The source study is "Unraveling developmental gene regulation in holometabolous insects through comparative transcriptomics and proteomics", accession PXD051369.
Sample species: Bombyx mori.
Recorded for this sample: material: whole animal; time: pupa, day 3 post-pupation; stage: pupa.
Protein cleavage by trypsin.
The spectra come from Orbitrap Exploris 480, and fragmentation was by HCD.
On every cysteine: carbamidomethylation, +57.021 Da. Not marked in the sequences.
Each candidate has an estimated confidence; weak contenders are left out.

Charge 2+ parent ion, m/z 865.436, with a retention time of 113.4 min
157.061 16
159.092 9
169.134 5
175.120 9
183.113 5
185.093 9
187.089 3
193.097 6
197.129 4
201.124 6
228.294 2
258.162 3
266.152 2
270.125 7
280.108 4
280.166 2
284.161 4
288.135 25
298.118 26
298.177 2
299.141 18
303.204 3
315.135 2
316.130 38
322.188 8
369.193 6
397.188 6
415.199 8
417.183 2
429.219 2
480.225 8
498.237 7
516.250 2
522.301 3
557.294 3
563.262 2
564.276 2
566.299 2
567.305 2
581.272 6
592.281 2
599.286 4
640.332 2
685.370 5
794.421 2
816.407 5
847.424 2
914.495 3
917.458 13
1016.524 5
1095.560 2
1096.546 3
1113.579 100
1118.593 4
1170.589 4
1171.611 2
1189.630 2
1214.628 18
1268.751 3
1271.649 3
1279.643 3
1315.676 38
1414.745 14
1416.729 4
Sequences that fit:
1. EWVTTPVTMYSIFR, 99%
Molecular formula: C81H120N18O22S; Share of listed intensity explained: 73%; Cleavages seen: 11 of 13; Neutral mass: 1728.857 Da
Ions assigned:
- W immonium, 159.092
- int(PV-CO), 169.134
- y1, 175.120
- int(VT-H2O), 183.113
- int(PV), 197.129
- int(VT), 201.124
- int(TPV-H2O), 280.166
- a2, 288.135
- b2-H2O, 298.118
- int(TPV), 298.177
- b2, 316.130
- y2, 322.188
- b3-H2O, 397.188
- b3, 415.199
- int(PVTM), 429.219
- b4-H2O, 498.237
- b4, 516.250
- y4, 522.301
- y9++, 557.294
- int(PVTMY), 592.281
- b5-H2O, 599.286
- y5, 685.370
- y6, 816.407
- y7, 917.458
- y8, 1016.524
- y9-H2O, 1095.560
- y9-NH3, 1096.546
- y9, 1113.579
- y10, 1214.628
- y11, 1315.676
- y12, 1414.745